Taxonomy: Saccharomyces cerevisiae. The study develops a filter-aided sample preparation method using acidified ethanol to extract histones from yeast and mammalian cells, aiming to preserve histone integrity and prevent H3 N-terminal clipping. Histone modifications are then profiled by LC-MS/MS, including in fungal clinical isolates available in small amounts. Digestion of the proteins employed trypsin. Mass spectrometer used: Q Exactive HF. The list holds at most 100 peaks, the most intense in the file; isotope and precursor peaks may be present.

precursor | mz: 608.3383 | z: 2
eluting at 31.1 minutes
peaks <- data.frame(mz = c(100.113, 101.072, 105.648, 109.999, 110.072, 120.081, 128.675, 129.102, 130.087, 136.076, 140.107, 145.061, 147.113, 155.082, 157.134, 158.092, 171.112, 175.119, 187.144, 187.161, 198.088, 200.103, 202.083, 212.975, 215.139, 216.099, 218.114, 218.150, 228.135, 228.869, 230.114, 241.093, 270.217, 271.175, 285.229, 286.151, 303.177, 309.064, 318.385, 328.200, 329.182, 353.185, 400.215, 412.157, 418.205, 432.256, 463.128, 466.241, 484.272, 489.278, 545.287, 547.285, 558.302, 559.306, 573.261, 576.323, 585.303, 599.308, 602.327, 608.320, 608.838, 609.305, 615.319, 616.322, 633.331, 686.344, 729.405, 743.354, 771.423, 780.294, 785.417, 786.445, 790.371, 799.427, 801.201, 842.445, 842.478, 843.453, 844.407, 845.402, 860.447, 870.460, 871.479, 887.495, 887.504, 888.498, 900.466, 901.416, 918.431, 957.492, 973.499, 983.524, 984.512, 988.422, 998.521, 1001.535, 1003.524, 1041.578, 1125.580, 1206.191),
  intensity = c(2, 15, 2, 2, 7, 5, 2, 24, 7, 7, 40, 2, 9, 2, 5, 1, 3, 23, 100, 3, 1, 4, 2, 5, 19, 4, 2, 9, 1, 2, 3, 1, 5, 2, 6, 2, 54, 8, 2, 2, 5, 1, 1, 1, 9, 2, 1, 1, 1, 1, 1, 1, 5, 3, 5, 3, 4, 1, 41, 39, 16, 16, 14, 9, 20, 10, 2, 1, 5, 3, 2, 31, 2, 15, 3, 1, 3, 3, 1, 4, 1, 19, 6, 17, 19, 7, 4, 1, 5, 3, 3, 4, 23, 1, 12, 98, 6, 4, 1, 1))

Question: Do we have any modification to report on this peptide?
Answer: Yes, the peptide has propionylation on K5 and propionylation on K6.

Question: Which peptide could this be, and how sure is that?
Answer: TLNTK(prop)K(prop)DQR, probability 90%

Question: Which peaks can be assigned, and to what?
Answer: [(175.119, "y1+"), (303.177, "y2+"), (418.205, "y3+"), (602.327, "y4+"), (786.445, "y5+"), (887.495, "y6+"), (1001.535, "y7+"), (215.139, "b2+"), (329.182, "b3+"), (158.092, "y1-NH3+"), (286.151, "y2-NH3+"), (585.303, "y4-NH3+"), (983.524, "y7-H2O+"), (984.512, "y7-NH3+"), (187.144, "a2+"), (198.088, "internal NT-H2O"), (216.099, "internal NT"), (228.135, "internal LN"), (101.072, "Q immonium"), (888.498, "y6+ isotope")]

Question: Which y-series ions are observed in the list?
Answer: y1, y2, y3, y4, y5, y6 and y7.

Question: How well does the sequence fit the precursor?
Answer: The m/z calculates to 608.3382, so the error is +0.1 ppm.

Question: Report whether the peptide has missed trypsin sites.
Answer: None present.

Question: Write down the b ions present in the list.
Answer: b2 and b3.